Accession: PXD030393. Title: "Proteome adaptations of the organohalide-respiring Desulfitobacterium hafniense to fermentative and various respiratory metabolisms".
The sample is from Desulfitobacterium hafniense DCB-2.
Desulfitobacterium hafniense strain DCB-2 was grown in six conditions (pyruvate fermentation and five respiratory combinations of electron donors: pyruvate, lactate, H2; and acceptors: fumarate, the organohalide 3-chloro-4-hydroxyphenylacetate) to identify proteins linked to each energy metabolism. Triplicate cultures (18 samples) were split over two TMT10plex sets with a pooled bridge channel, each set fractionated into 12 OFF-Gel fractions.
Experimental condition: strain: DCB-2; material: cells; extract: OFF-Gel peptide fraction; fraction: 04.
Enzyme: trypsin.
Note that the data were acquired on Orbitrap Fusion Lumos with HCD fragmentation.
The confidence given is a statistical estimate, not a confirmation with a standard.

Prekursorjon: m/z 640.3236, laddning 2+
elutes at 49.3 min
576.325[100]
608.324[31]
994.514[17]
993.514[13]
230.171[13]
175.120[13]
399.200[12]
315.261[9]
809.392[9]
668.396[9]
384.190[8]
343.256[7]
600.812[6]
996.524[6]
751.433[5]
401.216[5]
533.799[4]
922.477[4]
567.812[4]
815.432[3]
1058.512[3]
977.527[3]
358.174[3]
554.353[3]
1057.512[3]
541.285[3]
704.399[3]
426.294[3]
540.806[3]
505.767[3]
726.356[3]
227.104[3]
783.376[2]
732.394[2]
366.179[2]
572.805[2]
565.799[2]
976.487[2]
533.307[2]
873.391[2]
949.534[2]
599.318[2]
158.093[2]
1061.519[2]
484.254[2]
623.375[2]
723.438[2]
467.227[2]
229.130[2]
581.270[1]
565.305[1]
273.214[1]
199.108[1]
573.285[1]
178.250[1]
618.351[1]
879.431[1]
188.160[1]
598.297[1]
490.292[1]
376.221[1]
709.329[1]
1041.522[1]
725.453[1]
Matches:
1) (tmt)-LM(ox)QNM(ox)PER [high, 90%]
Modified residues: a TMT 6/10/11-plex tag on the N-terminus, oxidation on M2 and oxidation on M5; Formula: C49[13C]4H91N14[15N]O17S2; Calculated mass: 1278.6263 Da; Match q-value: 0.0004; Source protein: Large ribosomal subunit protein uL13 (rplM, B8FW04); Organism: Desulfitobacterium hafniense; Measured neutral mass: 1278.633 Da; Order taken from the database: none
Fragment assignments:
* 158.09 = y1-NH3
* 175.12 = y1
* 230.17 = cleaved tag
* 315.26 = a1
* 343.26 = b1
* 384.19 = y3-NH3
* 401.22 = y3
* 426.29 = b2-CH4SO
* 484.25 = y4-CH4SO
* 490.29 = b2
* 554.35 = b3-CH4SO
* 598.30 = y5-CH4SO
* 608.32 = precursor-CH4SO 2+
* 618.35 = b3
* 668.40 = b4-CH4SO
* 704.40 = a4
* 726.36 = y6-CH4SO
* 732.39 = b4
* 815.43 = b5-CH4SO
* 873.39 = y7-CH4SO
* 879.43 = b5
* 976.49 = b6
* 1041.52 = b7-CH4SO